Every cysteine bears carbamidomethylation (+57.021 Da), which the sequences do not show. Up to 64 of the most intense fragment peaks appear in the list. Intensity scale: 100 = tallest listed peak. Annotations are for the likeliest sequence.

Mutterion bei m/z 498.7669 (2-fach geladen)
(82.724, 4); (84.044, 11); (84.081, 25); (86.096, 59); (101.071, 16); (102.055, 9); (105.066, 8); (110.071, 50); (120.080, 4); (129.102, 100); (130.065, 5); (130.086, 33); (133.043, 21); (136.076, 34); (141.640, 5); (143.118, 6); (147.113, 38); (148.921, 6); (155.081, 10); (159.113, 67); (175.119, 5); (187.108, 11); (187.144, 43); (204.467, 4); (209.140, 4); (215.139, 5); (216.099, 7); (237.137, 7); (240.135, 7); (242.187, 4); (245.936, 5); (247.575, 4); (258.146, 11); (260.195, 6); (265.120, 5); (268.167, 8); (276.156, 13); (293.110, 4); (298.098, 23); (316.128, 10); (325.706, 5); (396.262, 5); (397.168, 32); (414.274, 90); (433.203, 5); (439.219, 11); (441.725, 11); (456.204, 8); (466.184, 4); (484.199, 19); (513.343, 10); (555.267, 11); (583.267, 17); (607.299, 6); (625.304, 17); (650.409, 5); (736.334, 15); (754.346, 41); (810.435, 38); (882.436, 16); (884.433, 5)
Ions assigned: 147.113 -> y1 +K, 260.195 -> y2 +L, 414.274 -> y4 +PG, 513.343 -> y5 +V, 650.409 -> y6 +H, 325.706 -> y6^2+, 810.435 -> y7 +C, 187.108 -> b2 +SV, 484.199 -> b4 +CH, 583.267 -> b5 +V, 129.102 -> y1-H2O, 130.086 -> y1-NH3, 242.187 -> y2-H2O, 396.262 -> y4-H2O, 466.184 -> b4-H2O, 159.113 -> a2, 456.204 -> a4, 155.081 -> internal PG, 209.140 -> internal HV-CO, 237.137 -> internal HV, 268.167 -> internal PGL, 298.098 -> internal CH, 397.168 -> internal VCH, 84.081 -> K-NH3 immonium, 86.096 -> L/I immonium, 110.071 -> H immonium, 133.043 -> C(cam) immonium
ID: SVCHVPGLK, high
Modified residues: only the fixed ones
Elemental formula: C43H73N13O12S
Monoisotopic mass: 995.5222 Da
Precursor mass error: -3.0 ppm
Cleavages seen: 6 of 8
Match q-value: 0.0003
Source protein: E3 ubiquitin-protein ligase TRIM21 (TRIM21, P19474)
Species: Homo sapiens
Precursor neutral mass: 995.519 Da
Stretches of unproven order: S1-V2, P6-G7

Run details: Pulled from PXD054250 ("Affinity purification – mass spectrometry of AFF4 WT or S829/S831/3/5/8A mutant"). Origin (species): Homo sapiens. The sample was digested using trypsin. The instrument in this experiment was Orbitrap Fusion Lumos. Where isotope peaks gave a fragment's charge, it was converted to its singly charged m/z.